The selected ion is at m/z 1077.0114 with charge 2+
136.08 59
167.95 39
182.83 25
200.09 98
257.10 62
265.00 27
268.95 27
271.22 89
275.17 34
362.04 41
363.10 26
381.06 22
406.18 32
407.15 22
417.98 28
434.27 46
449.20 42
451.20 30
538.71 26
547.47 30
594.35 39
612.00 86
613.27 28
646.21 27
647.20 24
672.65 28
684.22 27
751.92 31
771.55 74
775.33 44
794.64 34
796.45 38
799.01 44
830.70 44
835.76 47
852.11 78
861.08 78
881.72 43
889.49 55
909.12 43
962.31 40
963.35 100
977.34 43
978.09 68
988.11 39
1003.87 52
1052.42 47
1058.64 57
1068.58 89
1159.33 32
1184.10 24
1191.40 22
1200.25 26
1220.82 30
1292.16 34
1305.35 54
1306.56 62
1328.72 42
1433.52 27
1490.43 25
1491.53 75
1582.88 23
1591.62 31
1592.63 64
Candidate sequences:
1. AQAYQTGKDISTNYYSSQK - almost certain
Mods: none; Chemical formula: C93H141N25O34; Mass error: +0.5 ppm; Cleavages seen: 15 of 18; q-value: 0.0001; Measured neutral mass: 2152.008 Da
What each peak is:
136.08 59 Imm-Y
167.95 39 ?
182.83 25 b2-NH3
200.09 98 b2
257.10 62 y2-H2O
265.00 27 ?
268.95 27 ?
271.22 89 b3
275.17 34 y2
362.04 41 y3
363.10 26 ?
381.06 22 ?
406.18 32 ?
407.15 22 ?
417.98 28 ?
434.27 46 b4
449.20 42 y4
451.20 30 ?
538.71 26 b10^2
547.47 30 ?
594.35 39 ?
612.00 86 ?
613.27 28 ?
646.21 27 b6-NH3
647.20 24 ?
672.65 28 ?
684.22 27 ?
751.92 31 ?
771.55 74 b14^2
775.33 44 y6
794.64 34 ?
796.45 38 y14^2
799.01 44 ?
830.70 44 ?
835.76 47 ?
852.11 78 ?
861.08 78 ?
881.72 43 ?
889.49 55 y7
909.12 43 ?
962.31 40 ?
963.35 100 b9
977.34 43 ?
978.09 68 ?
988.11 39 ?
1003.87 52 ?
1052.42 47 ?
1058.64 57 ?
1068.58 89 ?
1159.33 32 ?
1184.10 24 ?
1191.40 22 ?
1200.25 26 ?
1220.82 30 ?
1292.16 34 ?
1305.35 54 y11
1306.56 62 ?
1328.72 42 ?
1433.52 27 y12
1490.43 25 y13
1491.53 75 ?
1582.88 23 ?
1591.62 31 y14
1592.63 64 ?

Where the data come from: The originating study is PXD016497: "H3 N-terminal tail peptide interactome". Species of origin: Xenopus laevis. Sample details: material: egg extract; extract: biotinylated H3.3 N-terminal tail peptide pull-down, streptavidin beads. Protease for the digest: trypsin. Instrument: Orbitrap Fusion, HCD. Low-resolution MS/MS; allow 0.5 m/z on fragment masses.